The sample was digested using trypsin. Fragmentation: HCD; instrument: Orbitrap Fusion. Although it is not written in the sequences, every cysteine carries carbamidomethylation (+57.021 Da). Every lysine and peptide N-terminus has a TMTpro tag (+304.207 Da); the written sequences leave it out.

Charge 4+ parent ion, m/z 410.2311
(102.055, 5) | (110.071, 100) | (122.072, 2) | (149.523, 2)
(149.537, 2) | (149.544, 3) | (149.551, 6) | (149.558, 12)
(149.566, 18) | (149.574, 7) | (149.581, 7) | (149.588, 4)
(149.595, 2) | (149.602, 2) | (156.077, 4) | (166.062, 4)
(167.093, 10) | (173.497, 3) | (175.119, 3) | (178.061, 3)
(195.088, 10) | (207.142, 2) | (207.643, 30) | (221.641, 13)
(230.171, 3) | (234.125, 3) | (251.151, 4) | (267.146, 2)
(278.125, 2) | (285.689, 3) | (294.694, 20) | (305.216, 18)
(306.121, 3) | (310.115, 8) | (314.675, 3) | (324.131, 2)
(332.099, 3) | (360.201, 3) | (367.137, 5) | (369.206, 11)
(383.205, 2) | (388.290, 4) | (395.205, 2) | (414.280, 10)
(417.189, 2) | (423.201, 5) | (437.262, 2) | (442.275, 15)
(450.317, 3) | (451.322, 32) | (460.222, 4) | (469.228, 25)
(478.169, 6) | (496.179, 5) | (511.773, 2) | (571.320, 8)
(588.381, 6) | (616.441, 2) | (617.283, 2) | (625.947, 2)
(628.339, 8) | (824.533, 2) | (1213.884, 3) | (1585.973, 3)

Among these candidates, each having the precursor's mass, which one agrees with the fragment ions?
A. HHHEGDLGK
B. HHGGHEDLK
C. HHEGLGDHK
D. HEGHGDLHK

Answer: D (HEGHGDLHK).

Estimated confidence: very high
Fragment annotation: 110.071 [imm. H], 451.322 [y1], 469.228 [b6++], 294.694 [y2++], 305.216 [cleaved tag], 442.275 [b1], 221.641 [b1++], 167.093 [internal-GH-CO], 414.280 [a1], 195.088 [internal-GH], 628.339 [b3], 310.115 [internal-HGD], 571.320 [b2], 588.381 [y2], 102.055 [imm. E], 367.137 [internal-GHGD], 423.201 [internal-HGDL], 460.222 [b6-H2O++], 251.151 [internal-LH], 306.121 [internal-EGH-H2O], 314.675 [b3++], 437.262 [y5++], 383.205 [b4++], 324.131 [internal-EGH]